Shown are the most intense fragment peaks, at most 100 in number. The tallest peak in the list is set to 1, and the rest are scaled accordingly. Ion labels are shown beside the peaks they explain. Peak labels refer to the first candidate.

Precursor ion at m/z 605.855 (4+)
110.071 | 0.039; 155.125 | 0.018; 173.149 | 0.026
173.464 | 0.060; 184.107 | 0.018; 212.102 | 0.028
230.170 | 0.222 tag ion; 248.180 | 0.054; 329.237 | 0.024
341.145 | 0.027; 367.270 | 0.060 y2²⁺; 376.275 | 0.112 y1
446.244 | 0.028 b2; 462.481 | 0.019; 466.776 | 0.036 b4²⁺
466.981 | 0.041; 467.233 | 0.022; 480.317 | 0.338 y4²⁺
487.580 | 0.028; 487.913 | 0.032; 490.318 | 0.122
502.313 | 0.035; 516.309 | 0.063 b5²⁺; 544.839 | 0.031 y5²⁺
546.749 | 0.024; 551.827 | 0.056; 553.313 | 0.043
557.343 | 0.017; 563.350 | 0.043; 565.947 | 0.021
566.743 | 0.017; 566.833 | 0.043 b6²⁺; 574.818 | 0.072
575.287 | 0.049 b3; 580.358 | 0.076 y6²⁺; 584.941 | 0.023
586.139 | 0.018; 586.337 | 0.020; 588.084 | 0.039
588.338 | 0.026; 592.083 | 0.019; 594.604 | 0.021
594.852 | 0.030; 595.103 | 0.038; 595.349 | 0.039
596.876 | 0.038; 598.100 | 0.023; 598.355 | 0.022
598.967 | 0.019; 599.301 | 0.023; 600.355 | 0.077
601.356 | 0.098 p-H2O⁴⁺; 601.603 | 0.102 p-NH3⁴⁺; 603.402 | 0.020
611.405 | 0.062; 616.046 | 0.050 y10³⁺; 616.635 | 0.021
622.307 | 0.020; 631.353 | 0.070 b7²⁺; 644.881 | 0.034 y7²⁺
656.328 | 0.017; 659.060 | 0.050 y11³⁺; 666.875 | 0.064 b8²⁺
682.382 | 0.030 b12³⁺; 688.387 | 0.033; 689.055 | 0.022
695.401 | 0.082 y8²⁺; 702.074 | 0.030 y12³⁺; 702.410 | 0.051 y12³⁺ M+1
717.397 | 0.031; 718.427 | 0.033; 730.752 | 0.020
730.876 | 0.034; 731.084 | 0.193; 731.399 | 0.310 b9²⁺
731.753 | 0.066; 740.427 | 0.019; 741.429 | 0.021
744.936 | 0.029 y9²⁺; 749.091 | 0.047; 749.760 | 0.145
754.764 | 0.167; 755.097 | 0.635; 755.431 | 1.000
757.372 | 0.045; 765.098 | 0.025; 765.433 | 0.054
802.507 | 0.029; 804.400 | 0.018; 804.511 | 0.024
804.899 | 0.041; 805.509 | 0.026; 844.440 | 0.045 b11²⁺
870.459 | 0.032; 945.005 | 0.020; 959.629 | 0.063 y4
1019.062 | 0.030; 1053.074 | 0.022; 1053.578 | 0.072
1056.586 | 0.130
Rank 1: (tmt)-SEEK(tmt)VTEAEPEK(tmt)K(tmt)
Conf.: 99%
Modified residues: a TMT 6/10/11-plex tag on the N-terminus, a TMT 6/10/11-plex tag on K4, a TMT 6/10/11-plex tag on K12 and a TMT 6/10/11-plex tag on K13
Molecular formula: C95[13C]16H186N20[15N]4O34
Calculated monoisotopic mass: 2419.3981 Da
Bonds covered: 11 of 12
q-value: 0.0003
Protein's organism: Chaetomium thermophilum
Neutral mass: 2419.391 Da

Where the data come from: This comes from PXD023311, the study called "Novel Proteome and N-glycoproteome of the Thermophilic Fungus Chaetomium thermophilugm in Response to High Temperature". The sample comes from Thermochaetoides thermophila. Experimental condition: strain: CGMCC 3.17990; material: mycelium; medium: CCM medium; time: 3 days growth; temperature: 30, 50 and 55 °C mixed in one TMT set; fraction: 6. Digested with trypsin. Acquisition details: instrument Q Exactive Plus, fragmentation HCD.